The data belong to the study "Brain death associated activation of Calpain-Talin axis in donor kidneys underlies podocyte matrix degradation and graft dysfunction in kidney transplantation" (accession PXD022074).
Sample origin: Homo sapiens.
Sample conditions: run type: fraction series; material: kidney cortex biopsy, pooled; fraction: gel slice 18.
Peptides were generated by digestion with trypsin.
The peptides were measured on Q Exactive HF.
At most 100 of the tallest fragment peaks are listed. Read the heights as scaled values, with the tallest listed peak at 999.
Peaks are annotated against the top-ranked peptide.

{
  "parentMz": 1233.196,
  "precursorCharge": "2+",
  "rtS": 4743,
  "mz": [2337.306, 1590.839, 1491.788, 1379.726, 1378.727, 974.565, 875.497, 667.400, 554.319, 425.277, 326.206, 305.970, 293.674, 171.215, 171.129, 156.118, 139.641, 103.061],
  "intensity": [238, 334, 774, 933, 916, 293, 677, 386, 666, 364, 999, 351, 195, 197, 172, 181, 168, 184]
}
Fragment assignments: 1378.727 y11, 326.206 b3, 425.277 b4, 554.319 b5, 667.400 b6, 875.497 b8, 974.565 b9, 1379.726 y11 isotope
Sequences that fit:
* (+42.01)-IGIVELAHVLPTEENFLLLFR	0.40
* something else	0.60
Precursor neutral mass: 2464.377 Da